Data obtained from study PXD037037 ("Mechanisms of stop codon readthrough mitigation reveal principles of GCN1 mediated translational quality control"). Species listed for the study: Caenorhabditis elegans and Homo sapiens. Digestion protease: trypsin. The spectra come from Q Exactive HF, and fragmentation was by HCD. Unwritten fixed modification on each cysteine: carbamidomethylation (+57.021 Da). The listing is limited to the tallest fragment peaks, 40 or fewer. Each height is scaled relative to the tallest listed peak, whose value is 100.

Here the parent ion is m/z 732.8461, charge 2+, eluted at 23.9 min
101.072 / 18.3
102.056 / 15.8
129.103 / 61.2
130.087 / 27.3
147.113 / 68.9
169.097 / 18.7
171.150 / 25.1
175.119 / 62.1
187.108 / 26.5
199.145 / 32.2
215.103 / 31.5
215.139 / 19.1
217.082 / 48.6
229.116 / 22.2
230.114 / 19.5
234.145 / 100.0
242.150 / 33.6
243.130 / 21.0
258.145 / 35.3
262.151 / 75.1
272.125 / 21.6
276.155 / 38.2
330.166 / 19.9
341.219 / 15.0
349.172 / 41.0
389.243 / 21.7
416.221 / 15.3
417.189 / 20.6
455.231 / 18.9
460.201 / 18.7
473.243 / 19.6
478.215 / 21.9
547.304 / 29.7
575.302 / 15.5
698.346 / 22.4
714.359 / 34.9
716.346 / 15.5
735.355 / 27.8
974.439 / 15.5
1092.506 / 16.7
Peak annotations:
m/z 147.11: y(1)
m/z 234.15: y(2)
m/z 349.17: y(3)
m/z 478.22: y(4)
m/z 735.36: y(7)
m/z 215.10: b(2)
m/z 272.13: b(3)
m/z 129.10: y(1)-H2O
m/z 130.09: y(1)-NH3
m/z 460.20: y(4)-H2O
m/z 974.44: y(9)-NH3
m/z 187.11: a(2)
m/z 258.15: internal-SGI
m/z 101.07: immonium Q
m/z 102.06: immonium E
Candidates, best first:
1) VDGTTQQSGIEN(+0.98)SK (near certain, 99%)
Mods: deamidation on N12; Chemical formula: C58H97N17O27; Monoisotopic mass: 1463.6740 Da; Precursor mass error: +2.5 ppm; Share of listed intensity explained: 44%; Cleavages seen: 7 of 13; Observed mass: 1463.678 Da; Order not fixed by the main ion series: V1-D2, T4-Q7, S8-I10